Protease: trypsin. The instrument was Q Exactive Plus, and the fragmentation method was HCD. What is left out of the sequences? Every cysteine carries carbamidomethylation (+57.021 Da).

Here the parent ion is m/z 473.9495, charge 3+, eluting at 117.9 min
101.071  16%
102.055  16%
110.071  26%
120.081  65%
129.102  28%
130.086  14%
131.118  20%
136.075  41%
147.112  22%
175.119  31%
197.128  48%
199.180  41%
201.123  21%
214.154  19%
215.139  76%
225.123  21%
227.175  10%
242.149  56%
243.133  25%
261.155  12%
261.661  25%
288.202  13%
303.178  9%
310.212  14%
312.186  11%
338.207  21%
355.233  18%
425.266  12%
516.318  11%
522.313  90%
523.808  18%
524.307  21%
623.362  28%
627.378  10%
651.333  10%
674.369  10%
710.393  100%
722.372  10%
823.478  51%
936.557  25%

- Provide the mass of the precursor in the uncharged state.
  1418.827 Da, i.e. (m/z − 1.00728) × 3.

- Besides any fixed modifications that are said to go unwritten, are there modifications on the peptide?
  Modifications to report: none.

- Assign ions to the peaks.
  Imm-Q = 101.071 | a_1 = 102.055 | Imm-H = 110.071 | y_1 = 175.119 | internal-LL-28 = 199.180 | internal-LS = 201.123 | internal-LQ-28 = 214.154 | a_2 = 215.139 | b_2-18 = 225.123 | internal-LL = 227.175 | internal-LQ = 242.149 | b_2 = 243.133 | y_4^2 = 261.661 | y_2 = 288.202 | y_5-18^2 = 303.178 | y_5^2 = 312.186 | b_3-18 = 338.207 | internal-LLQ = 355.233 | y_3 = 425.266 | y_4 = 522.313 | y_9-18^2 = 523.808 | y_9-18^2 13C = 524.307 | y_5 = 623.362 | y_6 = 710.393 | y_7 = 823.478 | y_8 = 936.557

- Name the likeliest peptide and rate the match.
  * ELLQLLSTPHLR [firm, 99%]

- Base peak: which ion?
  Identity of m/z 710.393: y_6 - the last 6 residues (STPHLR), charge 1+.